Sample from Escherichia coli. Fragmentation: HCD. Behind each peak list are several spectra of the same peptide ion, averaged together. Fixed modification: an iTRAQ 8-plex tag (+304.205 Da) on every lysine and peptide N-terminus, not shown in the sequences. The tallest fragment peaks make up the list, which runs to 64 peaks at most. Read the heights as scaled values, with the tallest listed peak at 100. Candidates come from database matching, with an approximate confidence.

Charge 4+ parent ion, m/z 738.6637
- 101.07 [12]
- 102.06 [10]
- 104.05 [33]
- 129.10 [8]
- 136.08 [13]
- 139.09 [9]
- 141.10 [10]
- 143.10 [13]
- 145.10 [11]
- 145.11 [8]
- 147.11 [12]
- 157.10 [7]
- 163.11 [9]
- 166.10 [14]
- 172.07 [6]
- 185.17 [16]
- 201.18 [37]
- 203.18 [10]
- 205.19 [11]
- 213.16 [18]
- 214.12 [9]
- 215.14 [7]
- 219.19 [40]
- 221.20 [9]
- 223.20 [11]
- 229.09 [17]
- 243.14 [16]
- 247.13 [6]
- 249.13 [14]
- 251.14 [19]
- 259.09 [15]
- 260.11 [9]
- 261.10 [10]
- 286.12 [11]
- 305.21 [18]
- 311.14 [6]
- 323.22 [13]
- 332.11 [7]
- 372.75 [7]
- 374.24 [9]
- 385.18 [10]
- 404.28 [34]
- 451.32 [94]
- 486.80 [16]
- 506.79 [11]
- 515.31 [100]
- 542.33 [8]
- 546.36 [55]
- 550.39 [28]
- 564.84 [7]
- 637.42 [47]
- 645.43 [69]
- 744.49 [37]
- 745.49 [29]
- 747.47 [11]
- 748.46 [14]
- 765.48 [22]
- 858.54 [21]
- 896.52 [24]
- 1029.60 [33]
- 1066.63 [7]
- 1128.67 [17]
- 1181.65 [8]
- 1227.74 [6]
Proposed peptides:
  VAAVVNNGVVLESDVDGLMQSVK, very high
Matched intensity: 63%
Bond coverage: 15 of 22
Order taken from the database: N7-G8, L11-V15, G17-L18
Peaks accounted for: y1 = 451.32; y2 = 550.39; y3 = 637.42; y4 = 765.48; y5 = 896.52; y7 = 1066.63; y8 = 1181.65; b1 = 404.28; b3 = 546.36; b4 = 645.43; b5 = 744.49; b6 = 858.54; b8 = 1029.60; b9 = 1128.67; b10 = 1227.74; y4-H2O = 747.47; y4-NH3 = 748.46; y4-H2O(2+) = 374.24; internal GV-CO = 129.10; internal GV = 157.10; internal NG = 172.07; internal VL-CO = 185.17; internal VL = 213.16; internal VN = 214.12; internal LE-CO = 215.14; internal NN = 229.09; internal LE = 243.14; internal MQ = 260.11; internal NNG = 286.12; internal ESD = 332.11; Q immonium = 101.07; E immonium = 102.06; M immonium = 104.05; whole tag = 305.21; b5 isotope = 745.49